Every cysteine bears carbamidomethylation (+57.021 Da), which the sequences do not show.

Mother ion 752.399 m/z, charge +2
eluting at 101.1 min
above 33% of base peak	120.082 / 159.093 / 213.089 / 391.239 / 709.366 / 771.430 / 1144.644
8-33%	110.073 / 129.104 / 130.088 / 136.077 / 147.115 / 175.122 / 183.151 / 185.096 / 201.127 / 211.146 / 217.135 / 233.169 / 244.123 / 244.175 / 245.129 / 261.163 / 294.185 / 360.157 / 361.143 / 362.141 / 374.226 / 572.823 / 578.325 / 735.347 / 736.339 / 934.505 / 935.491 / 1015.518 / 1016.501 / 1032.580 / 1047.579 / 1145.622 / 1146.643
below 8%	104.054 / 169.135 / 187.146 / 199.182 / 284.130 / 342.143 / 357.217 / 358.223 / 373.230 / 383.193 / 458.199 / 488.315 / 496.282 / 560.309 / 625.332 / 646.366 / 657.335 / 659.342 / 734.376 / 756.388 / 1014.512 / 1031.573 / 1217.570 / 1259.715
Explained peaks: 120.082 is immonium F, 129.104 is y(1)-H2O, 130.088 is y(1)-NH3, 136.077 is immonium Y, 147.115 is y(1), 185.096 is a(2), 213.089 is b(2), 284.130 is internal PGE, 342.143 is b(3)-H2O, 360.157 is b(3), 488.315 is y(4), 496.282 is internal PGEVL, 572.823 is y(10)²⁺, 646.366 is y(11)²⁺, 657.335 is y(6)-NH3, 771.430 is y(7), 934.505 is y(8), 1016.501 is b(9), 1047.579 is y(9), 1144.644 is y(10)
Interpretation: DPFPLYPGEVLEK (0.99)
Modified residues: none; Calculated monoisotopic mass: 1502.7657 Da; Explained intensity: 41%; Bond coverage: 7 of 12; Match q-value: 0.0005; Taxon: Homo sapiens; Order not fixed by the main ion series: D1-P2, P7-E9, V10-E12

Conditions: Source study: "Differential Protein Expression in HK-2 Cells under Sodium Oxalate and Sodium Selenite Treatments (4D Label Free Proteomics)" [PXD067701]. The sample was obtained from Homo sapiens. Conditions of this sample: strain: HK-2; material: cells. Protease: trypsin. These are HCD spectra acquired on Q Exactive.